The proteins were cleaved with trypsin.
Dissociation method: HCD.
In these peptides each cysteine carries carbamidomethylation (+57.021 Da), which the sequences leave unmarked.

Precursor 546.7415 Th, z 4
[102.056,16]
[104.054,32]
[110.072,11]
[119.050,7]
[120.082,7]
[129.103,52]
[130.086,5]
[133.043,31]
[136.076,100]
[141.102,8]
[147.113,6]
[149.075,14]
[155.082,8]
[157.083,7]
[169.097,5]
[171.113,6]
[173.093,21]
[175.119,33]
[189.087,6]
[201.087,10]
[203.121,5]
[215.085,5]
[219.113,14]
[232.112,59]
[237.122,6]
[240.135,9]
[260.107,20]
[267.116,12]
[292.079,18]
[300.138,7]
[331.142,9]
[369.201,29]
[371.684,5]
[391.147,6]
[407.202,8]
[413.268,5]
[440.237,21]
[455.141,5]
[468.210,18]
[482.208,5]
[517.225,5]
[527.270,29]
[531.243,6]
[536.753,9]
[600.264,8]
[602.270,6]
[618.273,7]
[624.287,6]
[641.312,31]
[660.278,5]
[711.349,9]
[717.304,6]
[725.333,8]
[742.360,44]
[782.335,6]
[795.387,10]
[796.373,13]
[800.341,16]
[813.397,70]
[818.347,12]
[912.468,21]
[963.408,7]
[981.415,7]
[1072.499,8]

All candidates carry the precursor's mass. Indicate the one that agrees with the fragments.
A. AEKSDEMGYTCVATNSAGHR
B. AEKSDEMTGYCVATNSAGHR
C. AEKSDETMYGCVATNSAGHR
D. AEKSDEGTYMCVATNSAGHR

AEKSDEGTYMCVATNSAGHR, labeled D. In terms of matched b and y ions, the counts are 15 for A, 16 for B, 15 for C and 19 for D.

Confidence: near certain
Annotated peaks: {"imm(E)": 102.06, "imm(M)": 104.05, "imm(H)": 110.07, "imm(C(cam))": 133.04, "imm(Y)": 136.08, "int(VA)": 171.11, "a2": 173.09, "y1": 175.12, "b2": 201.09, "int(CV-CO)": 232.11, "int(CV)": 260.11, "int(MC)": 292.08, "int(CVA)": 331.14, "y3": 369.20, "y7 2+": 371.68, "int(MCV)": 391.15, "y8 2+": 407.20, "y4": 440.24, "int(YMC)": 455.14, "b9-H2O 2+": 482.21, "y5": 527.27, "b5": 531.24, "y10 2+": 536.75, "y11 2+": 602.27, "y6-NH3": 624.29, "y6": 641.31, "b6": 660.28, "b7": 717.30, "y7-NH3": 725.33, "y7": 742.36, "y8-H2O": 795.39, "y8-NH3": 796.37, "b8-H2O": 800.34, "y8": 813.40, "b8": 818.35, "y9": 912.47, "b9-H2O": 963.41, "b9": 981.42, "y10": 1072.50}